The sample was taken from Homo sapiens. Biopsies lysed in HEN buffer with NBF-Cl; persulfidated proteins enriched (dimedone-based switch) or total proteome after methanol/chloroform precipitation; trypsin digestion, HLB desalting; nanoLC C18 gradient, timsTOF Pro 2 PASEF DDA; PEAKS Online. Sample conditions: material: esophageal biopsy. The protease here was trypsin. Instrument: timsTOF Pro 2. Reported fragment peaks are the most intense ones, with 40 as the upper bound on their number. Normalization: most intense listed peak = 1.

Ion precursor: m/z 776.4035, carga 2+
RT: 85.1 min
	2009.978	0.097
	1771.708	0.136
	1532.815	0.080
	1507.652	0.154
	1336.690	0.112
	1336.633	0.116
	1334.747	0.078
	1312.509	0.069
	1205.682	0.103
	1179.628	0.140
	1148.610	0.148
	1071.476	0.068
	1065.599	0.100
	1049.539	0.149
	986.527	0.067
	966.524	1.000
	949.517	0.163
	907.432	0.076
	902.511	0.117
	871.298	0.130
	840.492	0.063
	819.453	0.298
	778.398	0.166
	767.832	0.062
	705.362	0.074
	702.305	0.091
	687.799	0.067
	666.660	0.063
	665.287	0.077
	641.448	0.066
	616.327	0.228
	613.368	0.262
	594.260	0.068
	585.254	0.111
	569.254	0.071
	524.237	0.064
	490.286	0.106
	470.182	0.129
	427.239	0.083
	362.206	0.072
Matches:
- GTDVNVFN(deam)TILTTR 0.40
Neutral mass: 1550.792 Da
Assignments:
470.182	b5-17
569.254	b6-17
819.453	y7
949.517	y8-17
966.524	y8
1065.599	y9
1179.628	y10